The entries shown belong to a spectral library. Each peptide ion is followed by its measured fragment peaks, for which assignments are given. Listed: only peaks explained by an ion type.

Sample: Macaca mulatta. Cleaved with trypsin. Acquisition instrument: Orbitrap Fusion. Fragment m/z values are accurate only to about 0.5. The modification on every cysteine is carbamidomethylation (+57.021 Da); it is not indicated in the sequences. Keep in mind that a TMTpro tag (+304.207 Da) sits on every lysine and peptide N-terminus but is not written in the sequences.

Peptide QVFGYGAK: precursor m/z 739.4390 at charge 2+
[433.3:51.6] b1 or y1-H2O
[451.3:50.8] y1
[504.3:19.6] a2 or y2-H2O
[522.3:14.1] y2
[532.3:95.7] b2
[533.3:15.5] b2 13C
[579.3:80.2] y3
[580.4:9.8] y3 13C
[651.4:10.4] a3
[679.4:71.0] b3
[680.4:12.3] b3 13C
[730.9:47.2] p-H2O++
[799.4:83.4] y5
[800.5:14.8] y5 13C
[871.5:15.4] a5
[882.3:12.1] b5-NH3
[899.5:73.2] b5
[900.4:11.3] b5 13C
[946.4:100.0] y6
[947.5:31.9] y6 13C
[956.5:20.7] b6
[1027.5:47.9] b7
[1045.6:65.3] y7
[1046.6:21.0] y7 13C
Probability: 99%